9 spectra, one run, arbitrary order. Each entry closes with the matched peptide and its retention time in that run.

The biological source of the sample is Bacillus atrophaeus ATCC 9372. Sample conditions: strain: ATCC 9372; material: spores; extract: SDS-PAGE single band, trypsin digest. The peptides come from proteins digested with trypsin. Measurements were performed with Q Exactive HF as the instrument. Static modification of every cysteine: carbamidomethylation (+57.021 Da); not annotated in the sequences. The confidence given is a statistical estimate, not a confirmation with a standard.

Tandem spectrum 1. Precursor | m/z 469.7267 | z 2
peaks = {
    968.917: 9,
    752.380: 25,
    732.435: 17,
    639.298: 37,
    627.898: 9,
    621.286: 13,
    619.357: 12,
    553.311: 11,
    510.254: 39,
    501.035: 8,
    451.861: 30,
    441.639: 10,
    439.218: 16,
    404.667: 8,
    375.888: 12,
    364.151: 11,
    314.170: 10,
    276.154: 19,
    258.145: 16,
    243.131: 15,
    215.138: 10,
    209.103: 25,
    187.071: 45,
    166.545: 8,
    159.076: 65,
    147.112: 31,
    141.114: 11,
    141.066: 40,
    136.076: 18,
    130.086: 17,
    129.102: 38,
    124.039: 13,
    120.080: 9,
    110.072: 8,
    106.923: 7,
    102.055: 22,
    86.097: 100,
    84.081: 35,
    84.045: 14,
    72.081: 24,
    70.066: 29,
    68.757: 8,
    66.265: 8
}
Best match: GELEAYEK (very strong, 99%)
Annotation: 147.112: y1; 276.154: y2; 439.218: y3; 510.254: y4; 639.298: y5; 752.380: y6; 187.071: b2; 129.102: y1-H2O; 130.086: y1-NH3; 258.145: y2-H2O; 621.286: y5-H2O; 159.076: a2; 215.138: EL-CO internal; 243.131: EL internal; 314.170: LEA internal; 364.151: EAY internal; 84.045: immonium E-H2O; 84.081: immonium K-NH3; 86.097: immonium L/I; 102.055: immonium E; 136.076: immonium Y
RT (min): 39.1

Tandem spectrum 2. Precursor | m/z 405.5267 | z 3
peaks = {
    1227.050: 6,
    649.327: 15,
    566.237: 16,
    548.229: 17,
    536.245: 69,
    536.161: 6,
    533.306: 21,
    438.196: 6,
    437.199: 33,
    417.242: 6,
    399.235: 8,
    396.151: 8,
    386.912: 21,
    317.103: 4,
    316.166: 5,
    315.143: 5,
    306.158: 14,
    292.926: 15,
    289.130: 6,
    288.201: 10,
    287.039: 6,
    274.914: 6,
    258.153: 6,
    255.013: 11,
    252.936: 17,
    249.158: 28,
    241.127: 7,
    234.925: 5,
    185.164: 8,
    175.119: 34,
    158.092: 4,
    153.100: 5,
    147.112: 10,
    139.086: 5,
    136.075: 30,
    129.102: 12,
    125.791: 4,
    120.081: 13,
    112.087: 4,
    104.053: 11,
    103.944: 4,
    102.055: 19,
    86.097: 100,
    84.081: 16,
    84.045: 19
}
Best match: TRYDLEMMR (very strong, 99%)
Annotation: 175.119: y1; 306.158: y2; 437.199: y3; 566.237: y4; 258.153: b2; 536.245: b4; 649.327: b5; 158.092: y1-NH3; 289.130: y2-NH3; 548.229: y4-H2O; 241.127: b2-NH3; 316.166: b5-H2O++; 84.045: immonium E-H2O; 86.097: immonium L/I; 102.055: immonium E; 104.053: immonium M; 112.087: immonium R-NH3; 136.075: immonium Y
RT (min): 59.7

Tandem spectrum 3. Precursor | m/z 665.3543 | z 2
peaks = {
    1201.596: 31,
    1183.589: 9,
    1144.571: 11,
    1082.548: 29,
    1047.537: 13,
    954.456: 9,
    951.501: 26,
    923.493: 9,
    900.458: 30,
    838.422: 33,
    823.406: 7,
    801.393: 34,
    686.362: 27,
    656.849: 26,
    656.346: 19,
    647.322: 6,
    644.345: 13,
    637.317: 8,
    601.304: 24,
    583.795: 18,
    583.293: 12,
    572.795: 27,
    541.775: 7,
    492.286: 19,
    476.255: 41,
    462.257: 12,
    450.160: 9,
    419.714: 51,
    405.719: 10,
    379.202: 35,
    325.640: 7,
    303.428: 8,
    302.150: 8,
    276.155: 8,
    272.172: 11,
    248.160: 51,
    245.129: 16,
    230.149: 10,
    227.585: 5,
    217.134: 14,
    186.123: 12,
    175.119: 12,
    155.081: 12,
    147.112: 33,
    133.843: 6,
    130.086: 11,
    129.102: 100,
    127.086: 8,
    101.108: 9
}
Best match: KGPFVDGHLMTK (very strong, 99%)
Annotation: 147.112: y1; 248.160: y2; 379.202: y3; 492.286: y4; 686.362: y6; 801.393: y7; 900.458: y8; 1047.537: y9; 1144.571: y10; 572.795: y10++; 1201.596: y11; 601.304: y11++; 186.123: b2; 644.345: b6; 838.422: b8; 419.714: b8++; 951.501: b9; 476.255: b9++; 1082.548: b10; 541.775: b10++; 1183.589: b11; 129.102: y1-H2O; 130.086: y1-NH3; 230.149: y2-H2O; 583.293: b11-H2O++; 583.795: b11-NH3++; 101.108: a1; 656.346: precursor-H2O++; 127.086: GP-CO internal; 155.081: GP internal; 217.134: PF-CO internal; 245.129: PF internal; 302.150: GPF internal; 656.849: precursor-H2O++ 13C
RT (min): 42.8

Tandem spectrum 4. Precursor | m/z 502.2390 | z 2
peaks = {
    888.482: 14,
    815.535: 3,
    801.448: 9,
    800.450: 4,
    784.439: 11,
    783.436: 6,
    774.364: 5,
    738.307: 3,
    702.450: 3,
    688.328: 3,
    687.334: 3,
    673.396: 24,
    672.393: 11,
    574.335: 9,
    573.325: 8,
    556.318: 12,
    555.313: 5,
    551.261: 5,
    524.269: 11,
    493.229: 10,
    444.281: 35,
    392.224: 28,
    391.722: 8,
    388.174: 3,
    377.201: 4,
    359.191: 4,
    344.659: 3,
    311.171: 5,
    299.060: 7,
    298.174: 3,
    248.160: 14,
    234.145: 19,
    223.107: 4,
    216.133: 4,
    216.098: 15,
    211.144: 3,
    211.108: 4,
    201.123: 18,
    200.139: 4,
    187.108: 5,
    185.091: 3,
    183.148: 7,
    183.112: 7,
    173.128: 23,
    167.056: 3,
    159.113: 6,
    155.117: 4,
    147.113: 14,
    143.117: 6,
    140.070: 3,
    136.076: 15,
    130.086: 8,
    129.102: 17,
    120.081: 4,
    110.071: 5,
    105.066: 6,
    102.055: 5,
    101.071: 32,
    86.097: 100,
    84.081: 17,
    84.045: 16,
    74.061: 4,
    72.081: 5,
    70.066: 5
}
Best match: QTSYFETK (very strong, 99%)
Annotation: 147.113: y1; 248.160: y2; 377.201: y3; 524.269: y4; 687.334: y5; 774.364: y6; 129.102: y1-H2O; 130.086: y1-NH3; 359.191: y3-H2O; 738.307: b6-H2O; 101.071: a1; 493.229: precursor-H2O++; 74.061: immonium T; 84.045: immonium E-H2O; 84.081: immonium K-NH3; 102.055: immonium E; 120.081: immonium F; 136.076: immonium Y
Looks chimeric with: LSQVEPISK [z=2] - 201.123: b2; 234.145: y2; 444.281: y4; 573.325: y5; 672.393: y6; 800.450: y7
RT (min): 41.0

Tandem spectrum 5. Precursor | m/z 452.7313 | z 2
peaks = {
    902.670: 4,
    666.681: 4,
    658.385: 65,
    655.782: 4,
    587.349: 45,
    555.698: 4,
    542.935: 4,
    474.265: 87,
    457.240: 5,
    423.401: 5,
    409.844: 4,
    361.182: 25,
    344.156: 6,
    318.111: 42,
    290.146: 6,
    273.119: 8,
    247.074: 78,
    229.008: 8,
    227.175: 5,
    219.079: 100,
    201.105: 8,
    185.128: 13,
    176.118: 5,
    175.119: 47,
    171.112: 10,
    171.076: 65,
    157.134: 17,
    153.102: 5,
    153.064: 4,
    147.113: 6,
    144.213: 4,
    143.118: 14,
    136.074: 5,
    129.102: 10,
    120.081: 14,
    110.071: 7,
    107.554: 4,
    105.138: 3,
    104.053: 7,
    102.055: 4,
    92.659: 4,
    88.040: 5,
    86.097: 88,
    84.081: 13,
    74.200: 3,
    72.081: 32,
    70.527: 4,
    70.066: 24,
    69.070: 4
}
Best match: DMAILADR (very strong, 99%)
Annotation: 175.119: y1; 290.146: y2; 361.182: y3; 474.265: y4; 587.349: y5; 658.385: y6; 247.074: b2; 318.111: b3; 273.119: y2-NH3; 344.156: y3-NH3; 457.240: y4-NH3; 88.040: a1; 219.079: a2; 157.134: AI-CO internal; 185.128: AI internal; 227.175: IL internal; 86.097: immonium L/I; 104.053: immonium M
RT (min): 73.3

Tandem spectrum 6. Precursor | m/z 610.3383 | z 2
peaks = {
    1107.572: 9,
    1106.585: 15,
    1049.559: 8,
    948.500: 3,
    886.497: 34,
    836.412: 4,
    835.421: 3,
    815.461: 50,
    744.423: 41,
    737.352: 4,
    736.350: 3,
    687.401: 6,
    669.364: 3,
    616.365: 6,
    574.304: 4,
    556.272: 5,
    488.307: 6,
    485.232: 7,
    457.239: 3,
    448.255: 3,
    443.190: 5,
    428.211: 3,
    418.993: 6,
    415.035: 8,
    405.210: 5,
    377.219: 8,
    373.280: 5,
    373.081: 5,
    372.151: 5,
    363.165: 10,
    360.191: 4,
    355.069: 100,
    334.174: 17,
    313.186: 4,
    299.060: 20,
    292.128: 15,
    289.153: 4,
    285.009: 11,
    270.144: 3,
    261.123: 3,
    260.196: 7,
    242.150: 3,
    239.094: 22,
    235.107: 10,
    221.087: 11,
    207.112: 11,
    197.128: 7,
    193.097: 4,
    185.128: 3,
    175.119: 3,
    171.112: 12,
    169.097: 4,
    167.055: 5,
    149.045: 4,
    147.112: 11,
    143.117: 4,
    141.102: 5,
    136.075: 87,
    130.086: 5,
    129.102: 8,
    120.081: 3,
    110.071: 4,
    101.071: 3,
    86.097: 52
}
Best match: IGYAAGAQDIIK (very strong, 99%)
Annotation: 147.112: y1; 260.196: y2; 373.280: y3; 488.307: y4; 616.365: y5; 687.401: y6; 744.423: y7; 815.461: y8; 886.497: y9; 1049.559: y10; 1106.585: y11; 171.112: b2; 334.174: b3; 405.210: b4; 129.102: y1-H2O; 130.086: y1-NH3; 143.117: a2; 207.112: YA-CO internal; 235.107: YA internal; 292.128: GYA internal; 363.165: GYAA internal; 372.151: GAQD internal; 428.211: AQDI internal; 86.097: immonium L/I; 101.071: immonium Q; 136.075: immonium Y
Looks chimeric with: APTLVTEEMVK [z=2] - 169.097: b2; 270.144: b3; 377.219: y3; 736.350: y6; 835.421: y7; 948.500: y8
RT (min): 73.0

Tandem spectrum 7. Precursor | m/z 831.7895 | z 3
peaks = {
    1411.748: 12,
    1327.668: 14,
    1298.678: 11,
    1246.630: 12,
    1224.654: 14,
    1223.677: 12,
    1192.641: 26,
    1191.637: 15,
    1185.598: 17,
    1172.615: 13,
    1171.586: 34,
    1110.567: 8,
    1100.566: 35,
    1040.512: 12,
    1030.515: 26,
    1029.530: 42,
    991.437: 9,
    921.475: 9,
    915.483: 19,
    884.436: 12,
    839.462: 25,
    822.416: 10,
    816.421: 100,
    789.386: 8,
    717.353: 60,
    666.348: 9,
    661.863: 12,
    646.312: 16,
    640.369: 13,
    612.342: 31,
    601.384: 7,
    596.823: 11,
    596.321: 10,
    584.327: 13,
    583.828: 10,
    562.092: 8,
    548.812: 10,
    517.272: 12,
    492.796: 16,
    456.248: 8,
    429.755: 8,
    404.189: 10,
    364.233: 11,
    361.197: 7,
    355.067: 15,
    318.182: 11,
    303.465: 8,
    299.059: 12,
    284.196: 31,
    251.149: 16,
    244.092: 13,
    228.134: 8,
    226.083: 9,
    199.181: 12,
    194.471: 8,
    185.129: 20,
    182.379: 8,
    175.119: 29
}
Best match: AIVVQEAQKQAGVAANVVAEINDR (very strong, 99%)
Annotation: 175.119: y1; 404.189: y3; 517.272: y4; 646.312: y5; 717.353: y6; 816.421: y7; 915.483: y8; 1029.530: y9; 1100.566: y10; 185.129: b2; 284.196: b3; 640.369: b6; 839.462: b8; 583.828: b11++; 1223.677: b12; 612.342: b12++; 228.134: VQ internal; 456.248: VVQE internal; 584.327: b11++ 13C
RT (min): 101.0

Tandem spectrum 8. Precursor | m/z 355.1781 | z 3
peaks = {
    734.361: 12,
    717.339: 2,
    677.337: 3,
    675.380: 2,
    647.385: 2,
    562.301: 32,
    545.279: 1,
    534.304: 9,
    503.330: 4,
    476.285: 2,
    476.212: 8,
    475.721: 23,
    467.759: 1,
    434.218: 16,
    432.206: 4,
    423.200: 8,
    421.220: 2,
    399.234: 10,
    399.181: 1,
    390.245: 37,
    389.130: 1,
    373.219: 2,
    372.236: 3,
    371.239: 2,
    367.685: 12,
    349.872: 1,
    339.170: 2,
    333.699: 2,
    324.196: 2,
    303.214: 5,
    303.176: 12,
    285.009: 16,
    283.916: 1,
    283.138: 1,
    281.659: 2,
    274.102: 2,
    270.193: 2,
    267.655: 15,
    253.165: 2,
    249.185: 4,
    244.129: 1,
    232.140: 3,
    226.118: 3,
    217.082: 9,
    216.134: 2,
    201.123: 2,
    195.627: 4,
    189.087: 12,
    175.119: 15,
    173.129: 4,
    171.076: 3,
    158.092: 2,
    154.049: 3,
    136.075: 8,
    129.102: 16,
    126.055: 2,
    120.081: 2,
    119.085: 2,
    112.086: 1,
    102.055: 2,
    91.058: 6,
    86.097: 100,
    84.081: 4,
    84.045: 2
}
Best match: ISEGDKMAGR (very strong, 99%)
Annotation: 175.119: y1; 232.140: y2; 303.176: y3; 434.218: y4; 281.659: y5++; 677.337: y6; 339.170: y6++; 734.361: y7; 367.685: y7++; 432.206: y8++; 475.721: y9++; 201.123: b2; 158.092: y1-NH3; 717.339: y7-NH3; 423.200: y8-H2O++; 173.129: a2; 189.087: SE-CO internal; 216.134: DK-CO internal; 217.082: SE internal; 244.129: DK internal; 274.102: SEG internal; 389.130: SEGD internal; 84.045: immonium E-H2O; 84.081: immonium K-NH3; 86.097: immonium L/I; 102.055: immonium E; 112.086: immonium R-NH3
Looks chimeric with: IREYISKR [z=3] - 270.193: b2; 303.214: y2; 390.245: y3; 399.234: b3; 503.330: y4; 562.301: b4; 675.380: b5
RT (min): 18.1

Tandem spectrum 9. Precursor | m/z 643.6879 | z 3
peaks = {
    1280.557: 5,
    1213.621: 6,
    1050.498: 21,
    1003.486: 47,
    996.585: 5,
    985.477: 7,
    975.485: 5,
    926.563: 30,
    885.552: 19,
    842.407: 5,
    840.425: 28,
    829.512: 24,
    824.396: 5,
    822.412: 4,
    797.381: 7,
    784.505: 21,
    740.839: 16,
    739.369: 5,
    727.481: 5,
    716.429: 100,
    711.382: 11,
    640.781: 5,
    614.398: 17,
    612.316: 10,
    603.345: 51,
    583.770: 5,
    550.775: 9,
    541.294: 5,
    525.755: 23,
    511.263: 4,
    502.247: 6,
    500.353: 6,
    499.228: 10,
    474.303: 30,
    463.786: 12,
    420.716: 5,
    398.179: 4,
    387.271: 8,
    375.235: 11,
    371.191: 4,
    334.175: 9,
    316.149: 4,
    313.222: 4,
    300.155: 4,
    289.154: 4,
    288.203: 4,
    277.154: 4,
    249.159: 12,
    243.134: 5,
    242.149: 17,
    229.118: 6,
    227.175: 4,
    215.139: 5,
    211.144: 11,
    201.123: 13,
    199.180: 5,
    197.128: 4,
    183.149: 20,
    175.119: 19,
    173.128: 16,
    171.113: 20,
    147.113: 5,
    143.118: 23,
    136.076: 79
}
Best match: TPYHIVEYPILEVTVR (very strong, 99%)
Annotation: 175.119: y1; 375.235: y3; 474.303: y4; 603.345: y5; 716.429: y6; 829.512: y7; 926.563: y8; 463.786: y8++; 499.228: b4; 612.316: b5; 711.382: b6; 840.425: b7; 420.716: b7++; 1003.486: b8; 502.247: b8++; 550.775: b9++; 1213.621: b10; 822.412: b7-H2O; 985.477: b8-H2O; 171.113: a2; 334.175: a3; 975.485: a8; 173.128: VT-CO internal; 183.149: PI-CO internal; 199.180: IL-CO internal; 201.123: VT internal; 211.144: PI internal; 215.139: LE-CO internal; 227.175: IL internal; 229.118: VE internal; 243.134: LE internal; 398.179: PYH internal; 511.263: PYHI internal; 136.076: immonium Y
Looks chimeric with: VAAVEAEGDAQTGINIVLR [z=3] - 242.149: b3; 288.203: y2; 387.271: y3; 500.353: y4; 541.294: b6; 614.398: y5; 727.481: y6; 784.505: y7; 885.552: y8
RT (min): 106.5